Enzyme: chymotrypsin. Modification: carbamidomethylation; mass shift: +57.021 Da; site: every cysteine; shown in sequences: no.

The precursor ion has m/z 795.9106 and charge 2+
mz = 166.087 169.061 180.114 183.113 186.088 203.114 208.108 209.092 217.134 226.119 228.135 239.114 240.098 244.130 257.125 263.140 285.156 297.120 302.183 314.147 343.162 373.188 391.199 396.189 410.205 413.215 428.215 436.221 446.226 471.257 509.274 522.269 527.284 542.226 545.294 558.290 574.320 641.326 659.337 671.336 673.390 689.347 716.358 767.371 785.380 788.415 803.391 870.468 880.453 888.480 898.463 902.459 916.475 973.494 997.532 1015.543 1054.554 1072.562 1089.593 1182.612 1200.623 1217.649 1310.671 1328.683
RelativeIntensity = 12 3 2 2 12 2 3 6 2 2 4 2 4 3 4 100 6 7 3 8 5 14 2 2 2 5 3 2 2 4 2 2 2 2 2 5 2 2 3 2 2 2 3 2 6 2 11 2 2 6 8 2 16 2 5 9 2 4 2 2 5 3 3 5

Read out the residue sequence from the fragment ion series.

Precursor m/z 795.9106 at 2+ works out to 1589.807 Da neutral mass.

From a start of water plus a proton (19.018), the y ions read from the C-terminal end:
y1 166.087: +147.069 = F
y2 263.140: +97.053 = P
y3 391.199: +128.059 = Q
Beyond the last y ion, up to the whole peptide (MH+): 1199.61 = unidentified residues

b series, N-terminal end first, starting from the mass of a proton (1.007):
b2 228.135: +227.128 = possibly A + R, or L/I + N, or Q + V (order not shown)
b3 343.162: +115.027 = D
b4 471.257: +128.095 = K
b5 558.290: +87.033 = S
b6 659.337: +101.047 = T
b7 716.358: +57.021 = G
b8 803.391: +87.033 = S
b9 916.475: +113.084 = L/I
b10 1015.543: +99.068 = V
b11 1072.562: +57.019 = G
b12 1200.623: +128.061 = Q
b13 1328.683: +128.060 = Q
From the last b ion to the whole peptide (MH+, less water): 244.12 = possibly F + P, or L/I + M (order not shown)

Putting the steps together: <gap 227.128>DKSTGSLVGQQPF. This is not a full sequence. L is written for L/I.

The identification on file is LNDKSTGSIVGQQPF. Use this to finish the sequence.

227.128: LN, 227.127 by calculation
Total: 1589.805 Da calculated, 1589.807 Da from the precursor.

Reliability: secure, 99%
Assignments:
y(1) 166.087
int. GQ 186.088
int. QP 226.119
b(2) 228.135
int. DK 244.130
int. QQ 257.125
y(2) 263.140
int. VGQ 285.156
int. GQQ 314.147
b(3) 343.162
y(3)-H2O 373.188
y(3) 391.199
int. VGQQ 413.215
b(4) 471.257
b(5) 558.290
b(6)-H2O 641.326
b(6) 659.337
b(7) 716.358
b(8)-H2O 785.380
b(8) 803.391
a(9) 888.480
b(9)-H2O 898.463
b(9) 916.475
b(10)-H2O 997.532
b(10) 1015.543
b(11)-H2O 1054.554
b(11) 1072.562
b(12)-H2O 1182.612
b(12) 1200.623
b(13)-H2O 1310.671
b(13) 1328.683